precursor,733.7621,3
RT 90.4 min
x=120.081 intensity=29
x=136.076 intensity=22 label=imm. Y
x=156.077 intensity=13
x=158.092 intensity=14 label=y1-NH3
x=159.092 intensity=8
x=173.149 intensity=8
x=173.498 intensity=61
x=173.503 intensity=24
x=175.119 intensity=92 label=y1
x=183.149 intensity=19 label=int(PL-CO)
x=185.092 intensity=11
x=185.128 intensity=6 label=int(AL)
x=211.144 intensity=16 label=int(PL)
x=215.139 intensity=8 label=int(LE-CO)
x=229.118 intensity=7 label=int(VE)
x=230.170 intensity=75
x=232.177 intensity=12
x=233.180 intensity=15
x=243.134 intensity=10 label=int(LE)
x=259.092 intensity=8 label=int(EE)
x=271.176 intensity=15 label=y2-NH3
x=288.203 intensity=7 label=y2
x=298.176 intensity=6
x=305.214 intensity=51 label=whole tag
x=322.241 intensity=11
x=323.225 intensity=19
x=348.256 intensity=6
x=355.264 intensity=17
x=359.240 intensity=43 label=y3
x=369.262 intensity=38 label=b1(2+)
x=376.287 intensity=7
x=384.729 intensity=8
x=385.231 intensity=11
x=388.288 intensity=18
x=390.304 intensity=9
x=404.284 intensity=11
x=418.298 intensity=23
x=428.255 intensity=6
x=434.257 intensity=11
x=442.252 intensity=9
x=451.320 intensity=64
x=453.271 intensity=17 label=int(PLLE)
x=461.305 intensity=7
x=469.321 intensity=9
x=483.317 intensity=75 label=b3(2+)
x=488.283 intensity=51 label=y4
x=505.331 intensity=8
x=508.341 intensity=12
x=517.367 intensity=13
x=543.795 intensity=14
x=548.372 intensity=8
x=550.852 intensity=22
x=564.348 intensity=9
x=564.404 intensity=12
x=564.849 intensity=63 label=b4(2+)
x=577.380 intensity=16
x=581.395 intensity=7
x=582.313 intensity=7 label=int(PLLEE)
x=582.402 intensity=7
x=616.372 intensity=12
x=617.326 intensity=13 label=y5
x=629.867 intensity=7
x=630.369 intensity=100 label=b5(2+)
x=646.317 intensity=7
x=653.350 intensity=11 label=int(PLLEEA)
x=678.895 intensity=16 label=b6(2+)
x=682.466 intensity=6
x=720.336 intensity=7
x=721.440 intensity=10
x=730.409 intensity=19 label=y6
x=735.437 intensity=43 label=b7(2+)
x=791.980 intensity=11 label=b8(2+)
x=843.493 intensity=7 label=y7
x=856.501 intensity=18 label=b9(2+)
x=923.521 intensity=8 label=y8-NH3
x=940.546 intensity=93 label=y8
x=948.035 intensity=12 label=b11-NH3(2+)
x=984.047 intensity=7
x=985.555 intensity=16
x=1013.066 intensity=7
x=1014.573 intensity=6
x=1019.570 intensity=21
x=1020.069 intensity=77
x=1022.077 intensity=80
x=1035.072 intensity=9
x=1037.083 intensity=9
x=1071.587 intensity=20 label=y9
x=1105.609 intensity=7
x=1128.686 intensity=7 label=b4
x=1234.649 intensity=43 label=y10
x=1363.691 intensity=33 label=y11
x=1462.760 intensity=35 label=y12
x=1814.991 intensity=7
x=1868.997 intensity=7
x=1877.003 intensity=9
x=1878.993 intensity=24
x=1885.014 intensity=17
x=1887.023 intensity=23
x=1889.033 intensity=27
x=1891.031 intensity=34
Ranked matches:
1. [+304.2071]-K[+304.2071]VEYMPLLEEALR (99%)
Modified residues: a TMTpro tag on the N-terminus and a TMTpro tag on K1
Elemental formula: C88[13C]14H169N19[15N]4O27S
Calculated monoisotopic mass: 2198.2630 Da
Precursor mass error: +0.7 ppm
Intensity explained: 50%
Bonds covered: 12 of 12
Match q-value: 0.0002
Protein: Acyl-CoA synthetase short-chain family member 3, mitochondrial (Acss3, A0A0G2K047)
Location: 227-239
Protein's organism: Rattus norvegicus
Measured neutral mass: 2198.264 Da
Residues the ladder does not order: none

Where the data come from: The sample was prepared from Rattus norvegicus. Sample details: material: whole brain. The proteins had been digested by trypsin. Spectra were acquired by HCD fragmentation; the instrument was Orbitrap Fusion.